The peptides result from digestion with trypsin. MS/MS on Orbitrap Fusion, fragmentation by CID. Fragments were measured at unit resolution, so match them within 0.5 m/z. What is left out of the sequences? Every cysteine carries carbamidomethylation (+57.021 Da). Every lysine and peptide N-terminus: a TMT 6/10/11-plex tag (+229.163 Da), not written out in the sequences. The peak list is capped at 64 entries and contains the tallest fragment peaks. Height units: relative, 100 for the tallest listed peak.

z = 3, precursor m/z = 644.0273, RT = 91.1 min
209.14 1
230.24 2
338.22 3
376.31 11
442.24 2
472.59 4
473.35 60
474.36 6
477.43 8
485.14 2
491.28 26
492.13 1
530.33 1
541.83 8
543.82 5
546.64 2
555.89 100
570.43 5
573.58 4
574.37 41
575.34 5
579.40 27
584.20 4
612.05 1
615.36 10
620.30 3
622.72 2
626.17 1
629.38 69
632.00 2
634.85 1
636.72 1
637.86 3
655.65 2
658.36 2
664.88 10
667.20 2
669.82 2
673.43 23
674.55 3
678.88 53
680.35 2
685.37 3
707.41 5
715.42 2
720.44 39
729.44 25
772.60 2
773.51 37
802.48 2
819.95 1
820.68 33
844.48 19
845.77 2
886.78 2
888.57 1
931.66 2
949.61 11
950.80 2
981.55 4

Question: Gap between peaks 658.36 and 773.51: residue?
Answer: The spacing comes out at 115.15. That corresponds to aspartate (D), residue mass 115.03.

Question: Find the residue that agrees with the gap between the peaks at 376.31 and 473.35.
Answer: The match is proline (P): gap 97.04, residue mass 97.05.

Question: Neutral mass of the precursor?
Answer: 1929.060 Da = 3 × (m/z − 1.00728).

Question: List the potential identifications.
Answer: LVSEDAHEFVTPK
How sure: 99%

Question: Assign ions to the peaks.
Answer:
376.31 y1
473.35 y2
574.37 y3
673.43 y4
820.68 y5
949.61 y6
543.82 y7^2+
579.40 y8^2+
658.36 b4
773.51 b5
844.48 b6
981.55 b7
491.28 b7^2+
555.89 b8^2+
629.38 b9^2+
678.88 b10^2+
729.44 b11^2+
570.43 y8-H2O^2+
620.30 b9-H2O^2+
720.44 b11-H2O^2+
474.36 y2 M+1
575.34 y3 M+1
674.55 y4 M+1
950.80 y6 M+1

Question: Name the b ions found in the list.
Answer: b4, b5, b6, b7, b8, b9, b10 and b11.

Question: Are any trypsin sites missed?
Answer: Zero.

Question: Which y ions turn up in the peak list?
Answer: y1, y2, y3, y4, y5, y6, y7 and y8.

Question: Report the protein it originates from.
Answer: WSKP1 protein (PAPYR_6007, A0ABQ8UGE2), residues 21 to 33.